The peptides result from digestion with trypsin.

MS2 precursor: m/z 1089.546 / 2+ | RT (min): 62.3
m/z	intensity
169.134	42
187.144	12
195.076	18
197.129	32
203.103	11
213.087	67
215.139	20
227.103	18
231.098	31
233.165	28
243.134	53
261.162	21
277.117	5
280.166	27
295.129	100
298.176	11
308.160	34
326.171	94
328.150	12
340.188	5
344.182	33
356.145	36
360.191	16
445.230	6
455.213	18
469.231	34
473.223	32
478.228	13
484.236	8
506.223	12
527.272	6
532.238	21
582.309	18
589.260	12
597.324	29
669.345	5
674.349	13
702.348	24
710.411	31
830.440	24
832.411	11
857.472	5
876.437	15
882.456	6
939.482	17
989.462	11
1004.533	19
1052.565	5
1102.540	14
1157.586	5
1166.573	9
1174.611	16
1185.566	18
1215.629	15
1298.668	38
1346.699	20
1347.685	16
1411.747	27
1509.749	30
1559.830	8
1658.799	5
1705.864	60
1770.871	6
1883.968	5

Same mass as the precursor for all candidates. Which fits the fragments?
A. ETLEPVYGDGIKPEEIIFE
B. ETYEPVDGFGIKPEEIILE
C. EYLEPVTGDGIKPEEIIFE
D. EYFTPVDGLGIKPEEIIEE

Candidate A: ETLEPVYGDGIKPEEIIFE. b and y ions matched in the spectrum: 13 for A, 1 for B, 7 for C and 0 for D.

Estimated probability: 0.99
Identified fragments:
ion	m/z
internal PV-CO	169.134
internal TL-CO	187.144
internal PV	197.129
a2	203.103
b2-H2O	213.087
internal TL	215.139
internal EP	227.103
b2	231.098
internal IF-CO	233.165
internal LE	243.134
internal IF	261.162
y2-H2O	277.117
y2	295.129
b3-H2O	326.171
internal LEP	340.188
b3	344.182
internal PEE	356.145
internal PVY	360.191
a4	445.230
b4-H2O	455.213
internal PEEI	469.231
b4	473.223
internal PVYGD	532.238
internal PVYGDG	589.260
b6	669.345
b7	832.411
y7	876.437
y8	1004.533
y12	1346.699
y13	1509.749
y15	1705.864
b16	1770.871
b17	1883.968